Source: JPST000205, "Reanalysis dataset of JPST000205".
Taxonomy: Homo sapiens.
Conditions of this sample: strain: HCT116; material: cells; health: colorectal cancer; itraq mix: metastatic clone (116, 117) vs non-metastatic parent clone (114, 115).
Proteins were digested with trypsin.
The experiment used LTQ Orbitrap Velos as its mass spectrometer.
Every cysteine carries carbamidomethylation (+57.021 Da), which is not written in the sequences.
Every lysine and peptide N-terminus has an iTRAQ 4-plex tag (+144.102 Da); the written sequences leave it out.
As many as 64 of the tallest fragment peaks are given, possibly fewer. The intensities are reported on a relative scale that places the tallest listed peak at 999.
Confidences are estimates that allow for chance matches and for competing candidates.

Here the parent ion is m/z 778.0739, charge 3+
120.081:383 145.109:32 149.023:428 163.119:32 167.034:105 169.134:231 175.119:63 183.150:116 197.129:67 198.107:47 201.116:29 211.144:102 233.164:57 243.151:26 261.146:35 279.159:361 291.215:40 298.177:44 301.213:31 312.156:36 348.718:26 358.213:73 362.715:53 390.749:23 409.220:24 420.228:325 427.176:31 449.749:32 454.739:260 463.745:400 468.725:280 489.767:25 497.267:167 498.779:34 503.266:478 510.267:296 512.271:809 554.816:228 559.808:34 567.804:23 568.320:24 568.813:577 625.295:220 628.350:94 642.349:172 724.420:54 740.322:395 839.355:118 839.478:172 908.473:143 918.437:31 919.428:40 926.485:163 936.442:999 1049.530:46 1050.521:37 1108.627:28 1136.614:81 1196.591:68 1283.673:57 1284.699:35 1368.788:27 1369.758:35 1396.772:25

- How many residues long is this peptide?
  Its length is 19 residues.

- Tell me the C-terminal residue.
  R = arginine.

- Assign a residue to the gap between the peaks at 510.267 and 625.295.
  Subtraction gives 115.028, which matches the residue mass of aspartate (D) (115.027).

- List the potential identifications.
  RPTPQDSPIFLPVDDTSFR (99%)

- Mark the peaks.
  immonium F (120.081); intact tag (145.109); int PV-CO (169.134); y1 (175.119); int PI-CO (183.150); int PV (197.129); int PI (211.144); int SPI (298.177); b1 (301.213); int PVD (312.156); int PIF (358.213); b5 2+ (362.715); y3 (409.220); b6 2+ (420.228); b7-H2O 2+ (454.739); b7 2+ (463.745); y8 2+ (468.725); b8-H2O 2+ (503.266); y4 (510.267); b8 2+ (512.271); b9-H2O 2+ (559.808); b9 2+ (568.813); y5 (625.295); b10 2+ (642.349); b5 (724.420); y6 (740.322); b7-H2O (908.473); y8-H2O (918.437); b7 (926.485); y8 (936.442); y9 (1049.530); a9 (1108.627); b9 (1136.614); y10 (1196.591); b11 (1396.772)

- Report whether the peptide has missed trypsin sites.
  No.